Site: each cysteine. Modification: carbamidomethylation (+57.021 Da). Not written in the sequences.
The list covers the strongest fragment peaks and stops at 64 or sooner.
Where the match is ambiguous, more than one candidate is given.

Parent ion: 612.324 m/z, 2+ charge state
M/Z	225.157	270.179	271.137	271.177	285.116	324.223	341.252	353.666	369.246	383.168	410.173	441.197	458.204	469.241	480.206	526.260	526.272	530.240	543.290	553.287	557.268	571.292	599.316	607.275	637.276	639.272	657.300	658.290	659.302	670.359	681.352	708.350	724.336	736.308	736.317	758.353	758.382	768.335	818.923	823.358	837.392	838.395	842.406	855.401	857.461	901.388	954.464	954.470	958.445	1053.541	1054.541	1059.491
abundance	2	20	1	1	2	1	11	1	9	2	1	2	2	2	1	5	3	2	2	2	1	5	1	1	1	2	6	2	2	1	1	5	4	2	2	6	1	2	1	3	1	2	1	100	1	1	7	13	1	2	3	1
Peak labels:
mz,ion
285.116,y2 +HE
469.241,y4 +AL
526.260,y5 +G
657.300,y6 +M
758.353,y7 +T
855.401,y8 +P
954.470,y9 +V
1053.541,y10 +V
270.179,b3 +VAV
369.246,b4 +V
837.392,y8-H2O
341.252,a4
458.204,internal PTMGA
571.292,internal PTMGAL
Peptide call: VAVVPTMGALHE
ID confidence: very high, 99%
Not ruled out: none
Formula: C54H90N14O16S | Calculated mass: 1222.6380 Da | Intensity explained: 71% | Backbone bonds with an ion: 8 of 11 | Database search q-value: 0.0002 | Order taken from the database: V1-A2, A9-L10, H11-E12

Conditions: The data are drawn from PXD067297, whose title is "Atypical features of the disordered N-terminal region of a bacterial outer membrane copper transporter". Organism of origin: Caulobacter vibrioides NA1000. Conditions of this sample: strain: NA1000; medium: PYE. The proteins had been digested by trypsin. The instrument used was timsTOF Pro.